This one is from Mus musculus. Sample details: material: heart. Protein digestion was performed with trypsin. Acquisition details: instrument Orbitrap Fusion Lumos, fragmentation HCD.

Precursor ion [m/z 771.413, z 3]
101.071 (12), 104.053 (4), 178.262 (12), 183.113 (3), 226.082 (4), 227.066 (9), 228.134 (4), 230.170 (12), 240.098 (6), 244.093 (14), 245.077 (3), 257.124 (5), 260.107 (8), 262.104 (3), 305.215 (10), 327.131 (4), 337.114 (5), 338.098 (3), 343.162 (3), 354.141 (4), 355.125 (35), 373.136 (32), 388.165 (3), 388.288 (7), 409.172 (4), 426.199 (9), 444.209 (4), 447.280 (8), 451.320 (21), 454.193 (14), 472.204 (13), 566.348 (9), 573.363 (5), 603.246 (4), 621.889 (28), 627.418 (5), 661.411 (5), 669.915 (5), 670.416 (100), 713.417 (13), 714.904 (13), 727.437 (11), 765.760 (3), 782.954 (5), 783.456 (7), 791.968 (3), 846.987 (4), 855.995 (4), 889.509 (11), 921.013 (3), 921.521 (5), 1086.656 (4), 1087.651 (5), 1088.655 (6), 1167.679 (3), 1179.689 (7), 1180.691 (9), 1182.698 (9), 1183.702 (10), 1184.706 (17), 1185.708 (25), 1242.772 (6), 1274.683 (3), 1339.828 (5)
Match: EDQVMQQNPPK[TMTpro]FDK[TMTpro]
Estimated confidence: near certain, 99%
Mods: a TMTpro tag on K11 and a TMTpro tag on K14 | Calculated monoisotopic mass: 2311.2128 Da | Measured neutral mass: 2311.217 Da | Residues the ladder does not order: E1-D2
Marked peaks: 670.416: y6 2+ | 355.125: b3-H2O | 373.136: b3 | 621.889: y5 2+ | 451.320: y1 | 454.193: b4-H2O | 244.093: DQ internal | 713.417: y3 | 472.204: b4 | 101.071: Imm-Q | 889.509: PPK[TMTpro]FD internal | 727.437: y7 2+ | 305.215: whole tag | 227.066: b2-H2O | 566.348: y2 | 260.107: MQ internal | 783.456: y8-NH3 2+ isotope | 1242.772: y5 | 661.411: y6-H2O 2+ | 257.124: QQ internal | 921.521: y10 2+ isotope | 1339.828: y6 | 782.954: y8-NH3 2+ | 627.418: PPK[TMTpro] internal | 573.363: y4 2+ | 104.053: Imm-M | 846.987: y9-NH3 2+ | 444.209: a4 | 228.134: QV internal | 603.246: b5 | 343.162: DQV internal | 921.013: y10 2+ | 245.077: b2 | 388.165: MQQ internal